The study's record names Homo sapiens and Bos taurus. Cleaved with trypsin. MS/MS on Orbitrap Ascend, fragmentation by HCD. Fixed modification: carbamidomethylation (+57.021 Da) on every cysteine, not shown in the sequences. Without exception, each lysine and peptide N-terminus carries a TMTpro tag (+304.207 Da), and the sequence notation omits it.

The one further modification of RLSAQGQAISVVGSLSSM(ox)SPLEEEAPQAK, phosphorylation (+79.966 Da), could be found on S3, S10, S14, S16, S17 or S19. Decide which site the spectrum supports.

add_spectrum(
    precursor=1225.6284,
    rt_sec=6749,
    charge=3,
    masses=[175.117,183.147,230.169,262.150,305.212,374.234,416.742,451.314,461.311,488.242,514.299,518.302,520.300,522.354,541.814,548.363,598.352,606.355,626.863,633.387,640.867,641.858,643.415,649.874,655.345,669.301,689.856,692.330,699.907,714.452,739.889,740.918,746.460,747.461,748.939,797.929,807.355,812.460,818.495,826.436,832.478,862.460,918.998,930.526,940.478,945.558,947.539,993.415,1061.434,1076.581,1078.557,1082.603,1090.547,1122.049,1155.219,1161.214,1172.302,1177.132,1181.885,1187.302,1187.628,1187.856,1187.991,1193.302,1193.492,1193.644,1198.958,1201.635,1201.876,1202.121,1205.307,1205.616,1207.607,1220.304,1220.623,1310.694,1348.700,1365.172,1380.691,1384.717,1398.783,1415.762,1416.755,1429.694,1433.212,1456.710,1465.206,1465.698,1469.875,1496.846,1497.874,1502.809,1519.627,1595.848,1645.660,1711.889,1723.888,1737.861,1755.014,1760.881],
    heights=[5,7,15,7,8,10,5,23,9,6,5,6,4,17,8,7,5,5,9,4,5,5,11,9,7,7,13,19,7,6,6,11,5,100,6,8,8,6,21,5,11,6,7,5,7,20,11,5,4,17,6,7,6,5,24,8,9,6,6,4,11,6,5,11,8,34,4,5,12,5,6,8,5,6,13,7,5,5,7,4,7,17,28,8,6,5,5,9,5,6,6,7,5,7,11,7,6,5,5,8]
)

Compatible with b9 2+ at 655.345 and b5 at 940.478: S3. Not compatible: S10. It is S3, and not S14, that fits b9 2+ at 655.345, b12 2+ at 797.929 and b5 at 940.478. Checked against b9 2+ at 655.345, b12 2+ at 797.929 and b5 at 940.478: S3 fits, no fit for S16. Assigned site S3: RLS(ph)AQGQAISVVGSLSSM(ox)SPLEEEAPQAK.

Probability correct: 98%
Assigned peaks: 451.314 = y1, 522.354 = y2, 747.461 = y4, 374.234 = y4 2+, 818.495 = y5, 947.539 = y6, 1076.581 = y7, 1205.616 = y8, 1415.762 = y10, 1502.809 = y11, 1090.547 = y18 2+, 461.311 = b1, 940.478 = b5, 655.345 = b9 2+, 797.929 = b12 2+, 826.436 = b13 2+, 633.387 = y3-NH3, 930.526 = y6-NH3, 1187.628 = y8-H2O, 643.415 = b3-H3PO4, 714.452 = b4-H3PO4, 514.299 = b7-H3PO4 2+, 606.355 = b9-H3PO4 2+, 649.874 = b10-H3PO4 2+, 689.856 = b10-H2O 2+, 739.889 = b11-NH3 2+, 748.939 = b12-H3PO4 2+, 1122.049 = b19-NH3 2+, 669.301 = int PLEEEA, 305.212 = cleaved tag, 1416.755 = y10 13C